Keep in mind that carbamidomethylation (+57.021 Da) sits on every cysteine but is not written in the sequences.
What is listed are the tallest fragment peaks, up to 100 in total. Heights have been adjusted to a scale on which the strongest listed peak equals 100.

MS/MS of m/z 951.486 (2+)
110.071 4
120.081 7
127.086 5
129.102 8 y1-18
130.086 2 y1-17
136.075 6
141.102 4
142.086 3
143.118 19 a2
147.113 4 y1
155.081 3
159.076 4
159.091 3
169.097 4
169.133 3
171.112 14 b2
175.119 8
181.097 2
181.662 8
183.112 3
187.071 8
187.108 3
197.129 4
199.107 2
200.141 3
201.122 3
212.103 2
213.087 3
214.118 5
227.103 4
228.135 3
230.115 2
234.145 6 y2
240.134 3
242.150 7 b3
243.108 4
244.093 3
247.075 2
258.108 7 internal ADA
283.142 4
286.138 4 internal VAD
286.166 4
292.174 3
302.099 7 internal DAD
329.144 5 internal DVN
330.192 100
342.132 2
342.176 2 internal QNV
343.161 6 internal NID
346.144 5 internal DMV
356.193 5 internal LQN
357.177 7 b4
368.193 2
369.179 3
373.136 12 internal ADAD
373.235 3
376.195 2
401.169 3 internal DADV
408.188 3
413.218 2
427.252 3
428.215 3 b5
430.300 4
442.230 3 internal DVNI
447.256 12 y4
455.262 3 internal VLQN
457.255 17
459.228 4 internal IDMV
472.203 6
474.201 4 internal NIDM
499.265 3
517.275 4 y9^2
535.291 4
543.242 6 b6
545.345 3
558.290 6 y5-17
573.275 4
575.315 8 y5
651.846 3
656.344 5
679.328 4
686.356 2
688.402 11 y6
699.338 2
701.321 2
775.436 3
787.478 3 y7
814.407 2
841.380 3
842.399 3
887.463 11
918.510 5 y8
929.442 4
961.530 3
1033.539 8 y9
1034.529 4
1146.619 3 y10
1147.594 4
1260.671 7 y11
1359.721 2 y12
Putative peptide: AVADADVNIDMVLQNVSK (almost certain)
Modified residues: none
Calculated monoisotopic mass: 1900.9564 Da
Backbone bonds with an ion: 15 of 17
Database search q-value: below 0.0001
Source protein: Aspartokinase (ask, P9WPX3)
Organism: Mycobacterium tuberculosis
Neutral mass: 1900.957 Da

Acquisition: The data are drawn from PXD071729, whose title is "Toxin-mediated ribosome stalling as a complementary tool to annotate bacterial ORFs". The biological material was derived from Mycobacterium tuberculosis H37Rv. The digestion used trypsin. What were the spectra measured on? Orbitrap Eclipse.